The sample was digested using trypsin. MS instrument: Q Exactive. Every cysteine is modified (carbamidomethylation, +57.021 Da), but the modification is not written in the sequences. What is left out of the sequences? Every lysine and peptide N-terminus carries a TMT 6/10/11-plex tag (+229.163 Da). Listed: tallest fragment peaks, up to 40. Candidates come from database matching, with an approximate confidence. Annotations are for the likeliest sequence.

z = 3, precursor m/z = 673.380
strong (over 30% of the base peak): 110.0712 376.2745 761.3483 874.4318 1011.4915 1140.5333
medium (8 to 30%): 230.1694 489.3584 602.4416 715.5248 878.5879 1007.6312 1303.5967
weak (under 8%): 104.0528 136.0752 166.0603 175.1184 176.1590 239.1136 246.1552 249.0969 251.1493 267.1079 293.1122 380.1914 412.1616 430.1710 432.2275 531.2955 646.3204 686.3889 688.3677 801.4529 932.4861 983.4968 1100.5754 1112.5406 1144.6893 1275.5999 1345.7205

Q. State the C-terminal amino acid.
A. That is lysine (K).

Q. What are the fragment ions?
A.
* 110.07 = imm(H)
* 136.08 = imm(Y)
* 230.17 = whole tag
* 239.11 = int HE-CO
* 249.10 = int HE-H2O
* 251.15 = int IH
* 267.11 = int HE
* 293.11 = int EY
* 376.27 = y1
* 380.19 = int IHE
* 412.16 = int HEY-H2O
* 430.17 = int HEY
* 432.23 = b2
* 489.36 = y2
* 531.30 = b3
* 602.44 = y3
* 646.32 = b4
* 715.52 = y4
* 761.35 = b5
* 874.43 = b6
* 878.59 = y5
* 983.50 = a7
* 1007.63 = y6
* 1011.49 = b7
* 1112.54 = a8
* 1140.53 = b8
* 1144.69 = y7
* 1275.60 = a9
* 1303.60 = b9

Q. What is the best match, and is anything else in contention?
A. SDVDDIHEYLLLK (0.99)

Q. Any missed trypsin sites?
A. No site was missed.

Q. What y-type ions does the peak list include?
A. y1, y2, y3, y4, y5, y6 and y7.